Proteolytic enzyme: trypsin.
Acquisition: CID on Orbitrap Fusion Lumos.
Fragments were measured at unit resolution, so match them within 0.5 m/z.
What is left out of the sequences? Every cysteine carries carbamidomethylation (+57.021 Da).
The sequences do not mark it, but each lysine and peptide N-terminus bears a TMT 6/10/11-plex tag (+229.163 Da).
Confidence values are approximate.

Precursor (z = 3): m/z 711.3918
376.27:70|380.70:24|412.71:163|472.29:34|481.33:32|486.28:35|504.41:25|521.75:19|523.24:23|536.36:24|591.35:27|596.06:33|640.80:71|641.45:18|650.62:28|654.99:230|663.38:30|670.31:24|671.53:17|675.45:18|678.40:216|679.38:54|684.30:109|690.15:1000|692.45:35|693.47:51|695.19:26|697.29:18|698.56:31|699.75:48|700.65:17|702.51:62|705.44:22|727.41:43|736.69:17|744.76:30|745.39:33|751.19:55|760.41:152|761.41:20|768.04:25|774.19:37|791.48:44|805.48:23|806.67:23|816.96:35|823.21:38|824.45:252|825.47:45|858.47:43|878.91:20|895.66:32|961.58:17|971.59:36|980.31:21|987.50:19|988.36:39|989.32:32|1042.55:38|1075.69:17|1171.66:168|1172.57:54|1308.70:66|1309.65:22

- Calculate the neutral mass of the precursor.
  2131.154 Da [(m/z − 1.00728) × 3].

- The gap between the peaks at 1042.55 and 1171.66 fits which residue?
  Between the peaks lies a gap of 129.11, matching glutamate (E), for which the residue mass is 129.04.

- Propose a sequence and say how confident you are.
  LLNSSNIAEHPGFM(ox)K - confident

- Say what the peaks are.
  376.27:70 y1|380.70:24 none|412.71:163 y5^2|472.29:34 none|481.33:32 y6^2|486.28:35 b7^2|504.41:25 none|521.75:19 none|523.24:23 y2|536.36:24 none|591.35:27 none|596.06:33 none|640.80:71 none|641.45:18 none|650.62:28 none|654.99:230 b10^2|663.38:30 none|670.31:24 y3|671.53:17 none|675.45:18 none|678.40:216 none|679.38:54 none|684.30:109 none|690.15:1000 none|692.45:35 none|693.47:51 none|695.19:26 none|697.29:18 none|698.56:31 none|699.75:48 none|700.65:17 none|702.51:62 none|705.44:22 none|727.41:43 none|736.69:17 none|744.76:30 none|745.39:33 none|751.19:55 none|760.41:152 none|761.41:20 none|768.04:25 none|774.19:37 none|791.48:44 none|805.48:23 b13^2|806.67:23 none|816.96:35 none|823.21:38 none|824.45:252 y5|825.47:45 y5 isotope|858.47:43 b6|878.91:20 none|895.66:32 y14^2|961.58:17 none|971.59:36 b7|980.31:21 none|987.50:19 none|988.36:39 none|989.32:32 none|1042.55:38 b8|1075.69:17 none|1171.66:168 b9|1172.57:54 b9 isotope|1308.70:66 b10|1309.65:22 b10 isotope

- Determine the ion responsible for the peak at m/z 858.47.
  Identity of m/z 858.47: b6 - the first 6 residues (LLNSSN), charge 1+.

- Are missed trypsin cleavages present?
  There are none.

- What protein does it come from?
  CCR4-NOT transcription complex subunit 10 (CNOT10, Q9H9A5), residues 272 to 286.